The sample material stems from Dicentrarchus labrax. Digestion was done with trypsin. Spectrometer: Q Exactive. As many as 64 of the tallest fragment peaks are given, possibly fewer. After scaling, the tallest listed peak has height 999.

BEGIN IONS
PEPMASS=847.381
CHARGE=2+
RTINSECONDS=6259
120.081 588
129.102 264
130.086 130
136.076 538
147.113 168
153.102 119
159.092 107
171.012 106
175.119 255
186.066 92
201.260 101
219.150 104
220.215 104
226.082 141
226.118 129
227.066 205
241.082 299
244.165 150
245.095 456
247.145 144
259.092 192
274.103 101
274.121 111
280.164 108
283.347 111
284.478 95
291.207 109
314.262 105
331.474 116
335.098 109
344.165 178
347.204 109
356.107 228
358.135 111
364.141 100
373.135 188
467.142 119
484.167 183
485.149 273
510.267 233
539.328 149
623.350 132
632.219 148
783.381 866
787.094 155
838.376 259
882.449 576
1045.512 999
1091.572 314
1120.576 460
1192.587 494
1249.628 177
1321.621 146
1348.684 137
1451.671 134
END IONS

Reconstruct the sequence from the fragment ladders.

The neutral mass is 1692.747 Da for the 2+ precursor at m/z 847.381.

Series: y; read from: C-terminus; start: water plus a proton (19.018):
y1 175.119: +156.101 = R
y3 347.204: +172.085 = perhaps A + T (order unknown)
y4 510.267: +163.063 = Y
y5 623.350: +113.083 = L/I
y6 783.381: +160.031 = C(+57.02)
y7 882.449: +99.068 = V
y8 1045.512: +163.063 = Y
y9 1192.587: +147.075 = F
y10 1321.621: +129.034 = E
End of the y ladder to MH+: 372.13 = an unresolved gap

Reading, N- to C-terminus: {372.13}EFYVC[Carbamidomethyl]LY{172.085}R (unresolved stretches are given as masses). L is written for L/I.

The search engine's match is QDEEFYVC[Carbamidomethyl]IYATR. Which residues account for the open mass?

QDE accounts for the 372.13 gap (calc. 372.128).
AT accounts for the 172.085 gap (calc. 172.085).
The whole peptide comes to 1692.745 Da, against 1692.747 measured.

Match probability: 99%
Fragment ions:
- immonium F, 120.08
- immonium Y, 136.08
- y_1, 175.12
- b_2-H2O, 226.08
- b_2-NH3, 227.07
- EE-H2O internal, 241.08
- EE internal, 259.09
- C[Carbamidomethyl]I internal, 274.12
- y_3, 347.20
- b_3-NH3, 356.11
- b_3, 373.14
- b_4-H2O, 484.17
- b_4-NH3, 485.15
- y_4, 510.27
- y_5, 623.35
- b_5-NH3, 632.22
- y_6, 783.38
- prec-H2O(2+), 838.38
- y_7, 882.45
- y_8, 1045.51
- y_9, 1192.59
- y_10, 1321.62